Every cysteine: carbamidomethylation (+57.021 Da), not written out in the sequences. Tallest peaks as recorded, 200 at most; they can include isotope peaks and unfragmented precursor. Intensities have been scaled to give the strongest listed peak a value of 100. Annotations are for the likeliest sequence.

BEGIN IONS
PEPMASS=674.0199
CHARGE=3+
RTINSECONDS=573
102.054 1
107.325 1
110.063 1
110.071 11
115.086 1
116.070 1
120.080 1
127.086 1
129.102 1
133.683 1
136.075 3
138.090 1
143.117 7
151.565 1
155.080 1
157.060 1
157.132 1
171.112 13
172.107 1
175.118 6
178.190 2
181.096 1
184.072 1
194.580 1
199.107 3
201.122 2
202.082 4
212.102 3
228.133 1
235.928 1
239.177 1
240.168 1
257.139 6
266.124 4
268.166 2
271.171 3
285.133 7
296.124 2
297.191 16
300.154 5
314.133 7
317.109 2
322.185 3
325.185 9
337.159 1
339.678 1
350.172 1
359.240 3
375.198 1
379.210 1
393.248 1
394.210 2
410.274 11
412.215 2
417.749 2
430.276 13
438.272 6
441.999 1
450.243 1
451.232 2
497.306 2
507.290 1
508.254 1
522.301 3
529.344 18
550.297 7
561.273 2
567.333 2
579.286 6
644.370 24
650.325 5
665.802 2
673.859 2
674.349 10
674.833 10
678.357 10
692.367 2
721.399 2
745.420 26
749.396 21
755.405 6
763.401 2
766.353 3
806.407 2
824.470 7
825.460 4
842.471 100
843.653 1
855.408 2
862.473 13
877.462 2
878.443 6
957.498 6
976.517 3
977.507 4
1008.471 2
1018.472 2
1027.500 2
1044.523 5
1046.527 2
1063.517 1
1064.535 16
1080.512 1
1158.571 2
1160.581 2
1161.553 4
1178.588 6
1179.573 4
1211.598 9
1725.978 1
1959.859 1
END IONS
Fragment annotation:
175.12	y1
359.24	y3
430.28	y4
529.34	y5
644.37	y6
745.42	y7
842.47	y8
957.50	y9
1044.52	y10
1158.57	y11
171.11	b2
300.15	b3
550.30	b5
678.36	b6
339.68	b6++
749.40	b7
375.20	b7++
862.47	b8
976.52	b9
1027.50	y10-NH3
1046.53	b10-NH3
1161.55	b11-NH3
143.12	a2
522.30	a5
721.40	a7
181.10	internal-PT-H2O
184.07	internal-NS-H2O
199.11	internal-PT
202.08	internal-NS
228.13	internal-LN
266.12	internal-HQ
296.12	internal-DPT-H2O
314.13	internal-DPT
317.11	internal-NSD
337.16	internal-HQA
379.21	internal-IHQ
450.24	internal-IHQA
451.23	internal-AEIH
508.25	internal-EIHQ
102.05	immonium E
110.07	immonium H
Candidates, best first:
#1 VAEIHQALNSDPTDVAALR (prob. 0.99)
Modified residues: none
Precursor error: -0.3 ppm
Bond coverage: 15 of 18
Order not fixed by the main ion series: V1-A2, I4-H5, A17-L18

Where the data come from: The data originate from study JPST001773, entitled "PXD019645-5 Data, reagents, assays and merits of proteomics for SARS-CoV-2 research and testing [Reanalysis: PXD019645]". Enzyme used for proteolysis: trypsin. The peptides were measured on Orbitrap Fusion Lumos.